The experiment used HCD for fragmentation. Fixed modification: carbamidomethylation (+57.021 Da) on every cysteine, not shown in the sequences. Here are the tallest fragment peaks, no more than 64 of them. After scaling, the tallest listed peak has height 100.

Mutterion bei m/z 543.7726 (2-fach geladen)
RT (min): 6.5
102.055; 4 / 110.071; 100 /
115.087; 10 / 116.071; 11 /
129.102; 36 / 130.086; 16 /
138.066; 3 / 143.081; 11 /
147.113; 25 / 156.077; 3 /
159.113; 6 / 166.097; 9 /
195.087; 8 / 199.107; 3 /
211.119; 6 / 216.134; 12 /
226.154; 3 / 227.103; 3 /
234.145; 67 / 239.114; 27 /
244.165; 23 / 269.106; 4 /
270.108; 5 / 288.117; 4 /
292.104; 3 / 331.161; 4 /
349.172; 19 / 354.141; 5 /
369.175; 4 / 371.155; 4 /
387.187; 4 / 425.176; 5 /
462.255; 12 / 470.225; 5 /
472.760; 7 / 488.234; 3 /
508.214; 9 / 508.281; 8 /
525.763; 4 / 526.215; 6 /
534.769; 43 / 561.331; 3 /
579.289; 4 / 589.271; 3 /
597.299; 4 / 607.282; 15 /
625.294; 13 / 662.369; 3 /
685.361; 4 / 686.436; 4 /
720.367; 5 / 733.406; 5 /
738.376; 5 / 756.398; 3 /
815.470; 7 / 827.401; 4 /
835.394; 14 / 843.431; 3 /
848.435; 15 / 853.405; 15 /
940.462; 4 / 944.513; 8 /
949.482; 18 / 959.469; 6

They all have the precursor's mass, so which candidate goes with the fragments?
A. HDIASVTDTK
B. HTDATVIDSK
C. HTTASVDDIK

(B)

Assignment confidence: 99%
Marked peaks: 110.071 -> H immonium, 234.145 -> y_2, 534.769 -> parent-H2O²⁺, 129.102 -> y_1-H2O, 239.114 -> b_2, 147.113 -> y_1, 349.172 -> y_3, 949.482 -> y_9, 130.086 -> y_1-NH3, 848.435 -> y_8, 607.282 -> b_6-H2O, 853.405 -> b_8, 835.394 -> b_8-H2O, 625.294 -> b_6, 216.134 -> y_2-H2O, 462.255 -> y_4, 508.214 -> b_5-H2O, 211.119 -> a_2, 720.367 -> b_7-H2O, 354.141 -> b_3, 425.176 -> b_4, 733.406 -> y_7, 738.376 -> b_7, 270.108 -> internal TDA-H2O, 597.299 -> a_6, 331.161 -> y_3-H2O, 288.117 -> internal TDA, 387.187 -> internal DATV, 662.369 -> y_6